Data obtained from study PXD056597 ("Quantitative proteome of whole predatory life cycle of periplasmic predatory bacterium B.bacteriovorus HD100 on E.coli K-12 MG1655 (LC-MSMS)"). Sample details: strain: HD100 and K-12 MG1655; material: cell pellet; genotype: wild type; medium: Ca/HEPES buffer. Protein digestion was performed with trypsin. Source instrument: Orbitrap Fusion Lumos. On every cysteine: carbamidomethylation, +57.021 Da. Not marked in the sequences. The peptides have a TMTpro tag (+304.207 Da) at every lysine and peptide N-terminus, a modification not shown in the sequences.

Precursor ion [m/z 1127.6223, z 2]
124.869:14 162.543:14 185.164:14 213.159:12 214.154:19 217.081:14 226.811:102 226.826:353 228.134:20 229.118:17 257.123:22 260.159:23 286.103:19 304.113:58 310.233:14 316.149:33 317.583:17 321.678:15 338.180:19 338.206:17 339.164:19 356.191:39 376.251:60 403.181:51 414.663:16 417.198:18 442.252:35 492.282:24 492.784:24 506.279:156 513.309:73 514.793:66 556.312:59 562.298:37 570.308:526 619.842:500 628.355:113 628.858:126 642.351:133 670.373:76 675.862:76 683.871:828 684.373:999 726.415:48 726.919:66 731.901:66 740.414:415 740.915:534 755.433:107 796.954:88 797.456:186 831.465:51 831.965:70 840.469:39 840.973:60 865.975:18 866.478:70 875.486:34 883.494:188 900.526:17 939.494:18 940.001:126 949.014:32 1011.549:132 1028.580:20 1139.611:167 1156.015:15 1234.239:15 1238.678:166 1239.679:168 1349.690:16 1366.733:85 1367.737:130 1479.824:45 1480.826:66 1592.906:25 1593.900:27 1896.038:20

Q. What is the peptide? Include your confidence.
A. AHELQQQVQILSSEVLGA, probability 0.99

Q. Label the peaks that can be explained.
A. 260.159: y3 | 286.103: internal-SSE-H2O | 304.113: internal-SSE | 316.149: internal-SEV | 356.191: internal-QQV | 376.251: b1 | 403.181: internal-SSEV | 417.198: internal-LSSE | 513.309: b2 | 642.351: b3 | 683.871: b9++ | 684.373: b9++ isotope | 731.901: b10-NH3++ | 740.414: b10++ | 740.915: b10++ isotope | 755.433: b4 | 796.954: b11++ | 831.465: b12-H2O++ | 831.965: b12-NH3++ | 840.469: b12++ | 840.973: b12++ isotope | 883.494: b5 | 939.494: b14-H2O++ | 940.001: y17++ | 1011.549: b6 | 1139.611: b7 | 1238.678: b8 | 1239.679: b8 isotope | 1366.733: b9 | 1367.737: b9 isotope | 1479.824: b10 | 1480.826: b10 isotope | 1592.906: b11 | 1593.900: b11 isotope

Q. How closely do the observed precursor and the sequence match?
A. Calc. m/z 1127.6218, error +0.5 ppm.